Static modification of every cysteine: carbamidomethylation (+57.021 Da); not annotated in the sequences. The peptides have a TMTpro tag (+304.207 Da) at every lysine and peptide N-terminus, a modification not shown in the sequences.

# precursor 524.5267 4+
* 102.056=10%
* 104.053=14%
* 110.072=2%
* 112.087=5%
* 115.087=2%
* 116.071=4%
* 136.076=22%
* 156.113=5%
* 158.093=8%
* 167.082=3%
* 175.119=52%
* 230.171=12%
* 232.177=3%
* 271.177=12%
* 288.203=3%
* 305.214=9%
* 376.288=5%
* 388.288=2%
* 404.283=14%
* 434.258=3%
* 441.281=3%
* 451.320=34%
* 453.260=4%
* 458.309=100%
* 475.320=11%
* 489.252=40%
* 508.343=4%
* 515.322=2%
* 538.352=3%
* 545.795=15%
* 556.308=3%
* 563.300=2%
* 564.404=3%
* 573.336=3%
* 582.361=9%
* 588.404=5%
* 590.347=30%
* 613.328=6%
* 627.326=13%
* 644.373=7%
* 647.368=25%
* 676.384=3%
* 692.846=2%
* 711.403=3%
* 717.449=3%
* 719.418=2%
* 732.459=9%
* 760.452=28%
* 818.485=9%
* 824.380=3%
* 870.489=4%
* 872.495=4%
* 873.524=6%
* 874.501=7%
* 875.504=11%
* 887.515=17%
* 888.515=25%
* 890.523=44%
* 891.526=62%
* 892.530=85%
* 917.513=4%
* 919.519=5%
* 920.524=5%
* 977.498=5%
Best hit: TREGNDLYMEMK (confident)
Elemental formula: C77[13C]14H149N19[15N]4O28S2
Calculated mass: 2094.0735 Da
Mass error: +2.0 ppm
Backbone bonds with an ion: 6 of 11
Source protein: ATP synthase subunit beta, chloroplastic (atpB, P19366)
Taxon: Arabidopsis thaliana
Peaks accounted for: 102.056: imm(E); 104.053: imm(M); 112.087: imm(R-NH3); 136.076: imm(Y); 305.214: whole tag; 451.320: y1; 489.252: b6++; 545.795: b7++; 582.361: y2; 627.326: b8++; 692.846: b9++; 711.403: y3; 977.498: b6
Likely also present: VADGLLR, 2+, precursor 524.33. Ions: 175.119: y1; 288.203: y2; 458.309: y4; 475.320: b2; 573.336: y5; 590.347: b3; 644.373: y6; 647.368: b4; 760.452: b5

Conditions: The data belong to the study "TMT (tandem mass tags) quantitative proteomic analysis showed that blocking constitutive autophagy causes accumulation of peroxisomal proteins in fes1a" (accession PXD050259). Organism: Arabidopsis thaliana. Sample conditions: material: seedlings; medium: MS solid medium. Protease: trypsin. Measured on Q Exactive HF (HCD).